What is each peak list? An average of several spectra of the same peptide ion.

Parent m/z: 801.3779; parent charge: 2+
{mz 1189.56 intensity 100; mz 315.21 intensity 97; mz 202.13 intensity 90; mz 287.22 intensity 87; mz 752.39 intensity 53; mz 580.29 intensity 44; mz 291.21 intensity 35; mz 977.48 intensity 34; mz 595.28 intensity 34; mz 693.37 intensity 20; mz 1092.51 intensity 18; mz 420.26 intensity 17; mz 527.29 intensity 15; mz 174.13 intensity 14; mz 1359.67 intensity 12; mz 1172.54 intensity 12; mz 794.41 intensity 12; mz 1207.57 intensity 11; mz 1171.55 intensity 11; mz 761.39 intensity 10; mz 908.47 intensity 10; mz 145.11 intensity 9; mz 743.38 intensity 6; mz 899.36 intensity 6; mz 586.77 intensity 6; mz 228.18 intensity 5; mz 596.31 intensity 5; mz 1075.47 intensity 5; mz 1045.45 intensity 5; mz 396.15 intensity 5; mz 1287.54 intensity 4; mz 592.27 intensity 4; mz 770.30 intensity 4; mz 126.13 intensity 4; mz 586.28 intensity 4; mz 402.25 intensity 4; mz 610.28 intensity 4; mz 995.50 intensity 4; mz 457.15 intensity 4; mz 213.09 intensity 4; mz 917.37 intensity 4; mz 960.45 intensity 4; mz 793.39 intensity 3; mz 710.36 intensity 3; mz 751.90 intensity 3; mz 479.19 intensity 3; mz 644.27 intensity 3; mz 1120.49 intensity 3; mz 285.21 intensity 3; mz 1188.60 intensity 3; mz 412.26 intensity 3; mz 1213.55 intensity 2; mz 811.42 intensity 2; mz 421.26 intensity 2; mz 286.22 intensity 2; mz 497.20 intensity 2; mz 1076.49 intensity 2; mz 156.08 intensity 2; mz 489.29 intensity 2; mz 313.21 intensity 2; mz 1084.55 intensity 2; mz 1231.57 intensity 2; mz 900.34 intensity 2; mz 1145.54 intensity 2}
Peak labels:
mz,ion
291.21,y1+ +K[+144.1021]
420.26,y2+ +E
580.29,y3+ +C[+57.0215]
693.37,y4+ +L
794.41,y5+ +T
908.47,y6+ +N
1287.54,y9+ +PDS[+79.9663]
644.27,y9++
202.13,b1+ +[+144.1021]-G
315.21,b2+ +I
412.26,b3+ +P
527.29,b4+ +D
402.25,y2-H2O+
977.48,y7-H3PO4+
1092.51,y8-H3PO4+
1189.56,y9-H3PO4+
595.28,y9-H3PO4++
596.31,b5-H3PO4+
710.36,b6-H3PO4+
1213.55,b10-H3PO4+
174.13,a1+
287.22,a2+
752.39,precursor-H3PO4++
213.09,int PD
145.11,whole tag
421.26,y2+ isotope
Top candidate: [+144.1021]-GIPDS[+79.9663]NTLC[+57.0215]EK[+144.1021], firm, 99%
Monoisotopic mass: 1600.7412 Da
Intensity explained: 81%
Order not fixed by the main ion series: none

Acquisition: Sample: Plasmodium falciparum. Fragmentation: HCD.